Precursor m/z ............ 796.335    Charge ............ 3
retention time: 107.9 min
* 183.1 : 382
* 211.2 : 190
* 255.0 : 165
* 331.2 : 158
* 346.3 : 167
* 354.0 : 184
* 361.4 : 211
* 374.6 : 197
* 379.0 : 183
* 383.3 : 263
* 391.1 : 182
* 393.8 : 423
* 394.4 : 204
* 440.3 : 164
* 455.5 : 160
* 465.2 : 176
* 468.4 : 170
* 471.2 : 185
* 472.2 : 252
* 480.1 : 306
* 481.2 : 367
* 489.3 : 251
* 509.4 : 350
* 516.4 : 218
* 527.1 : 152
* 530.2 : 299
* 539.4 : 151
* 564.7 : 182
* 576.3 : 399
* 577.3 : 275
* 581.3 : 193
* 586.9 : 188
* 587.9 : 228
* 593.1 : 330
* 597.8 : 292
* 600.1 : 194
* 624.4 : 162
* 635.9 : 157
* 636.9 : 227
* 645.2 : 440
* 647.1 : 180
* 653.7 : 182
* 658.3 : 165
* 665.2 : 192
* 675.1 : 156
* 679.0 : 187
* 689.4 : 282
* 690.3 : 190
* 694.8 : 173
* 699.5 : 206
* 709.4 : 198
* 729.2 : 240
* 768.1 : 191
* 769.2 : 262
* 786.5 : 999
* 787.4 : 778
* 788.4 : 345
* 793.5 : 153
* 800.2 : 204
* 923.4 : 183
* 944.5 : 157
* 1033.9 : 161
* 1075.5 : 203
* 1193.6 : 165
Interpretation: VNHELS[Phospho]S[Phospho]DDDDDVPLSQTLK (high)
PTMs: phosphorylation on S6 and phosphorylation on S7; Share of listed intensity explained: 28%; Bonds covered: 7 of 19; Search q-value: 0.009; Source protein: DNA topoisomerase 1 (TOP1, P04786); Protein's organism: Saccharomyces cerevisiae; Stretches of unproven order: V1-E4, S6-D10, D11-V13, Q17-K20
Assignments: 489.3 (y4); 576.3 (y5); 689.4 (y6); 786.5 (y7); 393.8 (y7^2+); 480.1 (b4); 593.1 (b5); 636.9 (b10^2+); 471.2 (y4-H2O); 530.2 (b9-H3PO4^2+); 587.9 (b10-H3PO4^2+); 645.2 (b11-H3PO4^2+)

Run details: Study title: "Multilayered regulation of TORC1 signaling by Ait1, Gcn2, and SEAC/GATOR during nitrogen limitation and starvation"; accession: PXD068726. Sample species: Saccharomyces cerevisiae. Enzyme: trypsin. Which instrument? Orbitrap Fusion Lumos. Fragment tolerance: 0.5 m/z.